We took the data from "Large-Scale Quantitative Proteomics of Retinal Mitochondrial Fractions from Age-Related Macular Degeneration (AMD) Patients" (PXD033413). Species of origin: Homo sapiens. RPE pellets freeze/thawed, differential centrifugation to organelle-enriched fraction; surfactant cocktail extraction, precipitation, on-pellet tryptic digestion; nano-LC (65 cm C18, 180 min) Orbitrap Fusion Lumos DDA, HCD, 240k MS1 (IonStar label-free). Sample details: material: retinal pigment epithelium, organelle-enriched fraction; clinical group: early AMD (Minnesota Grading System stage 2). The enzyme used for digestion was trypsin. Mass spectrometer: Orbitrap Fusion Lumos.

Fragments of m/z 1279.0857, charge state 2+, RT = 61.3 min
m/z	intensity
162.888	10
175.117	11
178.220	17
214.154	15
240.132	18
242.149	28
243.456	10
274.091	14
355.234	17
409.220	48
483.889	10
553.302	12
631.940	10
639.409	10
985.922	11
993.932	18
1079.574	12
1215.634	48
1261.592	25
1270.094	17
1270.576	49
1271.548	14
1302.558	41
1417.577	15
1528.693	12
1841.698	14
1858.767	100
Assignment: QLISEKPSQEDGNTTEEFDSFR 0.90
Formula: C108H165N29O43
Calculated monoisotopic mass: 2556.1616 Da
Explained intensity: 61%
Observed mass: 2556.157 Da
Fragment annotation:
175.12	y1
409.22	y3
1302.56	y11
1417.58	y12
1858.77	y16
993.93	y17^2
242.15	b2
355.23	b3
553.30	b5-H2O
214.15	a2
1270.09	precursor-H2O^2
1270.58	precursor-NH3^2